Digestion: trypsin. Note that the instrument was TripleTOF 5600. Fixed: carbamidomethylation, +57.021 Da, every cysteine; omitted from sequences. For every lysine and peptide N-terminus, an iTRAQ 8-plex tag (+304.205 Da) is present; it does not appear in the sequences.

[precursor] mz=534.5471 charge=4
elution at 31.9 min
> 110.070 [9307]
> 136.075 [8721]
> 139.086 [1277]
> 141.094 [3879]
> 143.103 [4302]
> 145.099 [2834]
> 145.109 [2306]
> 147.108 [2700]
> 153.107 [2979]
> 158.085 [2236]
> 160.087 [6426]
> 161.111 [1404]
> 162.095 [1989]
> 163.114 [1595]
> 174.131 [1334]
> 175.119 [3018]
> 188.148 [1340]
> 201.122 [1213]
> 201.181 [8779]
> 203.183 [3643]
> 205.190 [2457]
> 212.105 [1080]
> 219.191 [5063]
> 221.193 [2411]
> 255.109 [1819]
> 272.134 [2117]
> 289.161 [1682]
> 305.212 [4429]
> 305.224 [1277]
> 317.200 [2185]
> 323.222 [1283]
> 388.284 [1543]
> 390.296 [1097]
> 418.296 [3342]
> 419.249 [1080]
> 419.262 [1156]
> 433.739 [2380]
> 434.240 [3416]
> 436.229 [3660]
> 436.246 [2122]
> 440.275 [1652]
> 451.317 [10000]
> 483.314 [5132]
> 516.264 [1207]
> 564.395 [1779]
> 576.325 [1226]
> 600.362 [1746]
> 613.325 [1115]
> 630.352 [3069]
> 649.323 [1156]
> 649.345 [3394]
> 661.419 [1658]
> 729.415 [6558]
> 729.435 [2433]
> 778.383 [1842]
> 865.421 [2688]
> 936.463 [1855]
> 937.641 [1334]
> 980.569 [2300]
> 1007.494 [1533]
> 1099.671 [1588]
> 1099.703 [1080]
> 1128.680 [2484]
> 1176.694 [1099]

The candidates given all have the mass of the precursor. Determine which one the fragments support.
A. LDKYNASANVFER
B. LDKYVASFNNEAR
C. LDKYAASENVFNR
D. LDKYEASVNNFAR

The peptide is LDKYAASENVFNR (C). In terms of matched b and y ions, the counts are 5 for A, 5 for B, 12 for C and 5 for D.

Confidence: 99%
Peak identities: 175.119 = y1; 289.161 = y2; 436.229 = y3; 649.345 = y5; 778.383 = y6; 865.421 = y7; 936.463 = y8; 1007.494 = y9; 418.296 = b1; 483.314 = b3^2; 1128.680 = b4; 600.362 = b5^2; 272.134 = y2-17; 390.296 = a1; 937.641 = a3; 136.075 = immonium Y; 305.212 = intact tag